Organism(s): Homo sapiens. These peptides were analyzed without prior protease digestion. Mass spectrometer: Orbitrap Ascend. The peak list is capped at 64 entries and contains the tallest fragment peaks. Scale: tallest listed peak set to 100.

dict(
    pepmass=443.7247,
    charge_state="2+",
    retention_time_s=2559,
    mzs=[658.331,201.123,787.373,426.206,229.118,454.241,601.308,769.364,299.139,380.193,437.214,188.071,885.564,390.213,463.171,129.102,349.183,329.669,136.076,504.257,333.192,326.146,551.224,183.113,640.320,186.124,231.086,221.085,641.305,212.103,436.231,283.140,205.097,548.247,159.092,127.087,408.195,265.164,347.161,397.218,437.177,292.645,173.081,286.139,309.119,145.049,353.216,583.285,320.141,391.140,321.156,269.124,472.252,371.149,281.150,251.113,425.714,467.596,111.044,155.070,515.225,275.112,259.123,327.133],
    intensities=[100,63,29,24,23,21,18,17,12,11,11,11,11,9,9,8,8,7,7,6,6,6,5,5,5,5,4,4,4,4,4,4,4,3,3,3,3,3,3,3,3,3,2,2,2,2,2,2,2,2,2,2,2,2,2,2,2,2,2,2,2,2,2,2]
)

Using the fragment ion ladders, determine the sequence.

The neutral mass is 885.435 Da for the 2+ precursor at m/z 443.7247.

y-ion ladder, read starting at the C-terminus, from H2O plus a proton (19.018):
y1 205.097: +186.079 = W
y2 333.192: +128.095 = K
y3 390.213: +57.021 = G
y4 504.257: +114.044 = N
y5 601.308: +97.051 = P
y6 658.331: +57.023 = G
y7 787.373: +129.042 = E
Difference between MH+ and the last y ion: 99.07 = V

b-ion ladder, read starting at the N-terminus, from a single proton (1.007):
b2 229.118: +228.111 = a gap (could be D + L/I, or E + V, or M + P, in either order)
b3 286.139: +57.021 = G

The assignment is VEGPNGKW, and calculation gives its mass as 885.434 Da.

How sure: confident, 99%
Explained peaks: 205.097 -> y1, 333.192 -> y2, 390.213 -> y3, 504.257 -> y4, 601.308 -> y5, 658.331 -> y6, 329.669 -> y6++, 787.373 -> y7, 229.118 -> b2, 286.139 -> b3, 292.645 -> y5-NH3++, 641.305 -> y6-NH3, 321.156 -> y6-NH3++, 769.364 -> y7-H2O, 201.123 -> a2, 186.124 -> GK internal, 212.103 -> PN internal, 269.124 -> GPN internal, 326.146 -> GPNG internal, 397.218 -> PNGK internal, 159.092 -> immonium W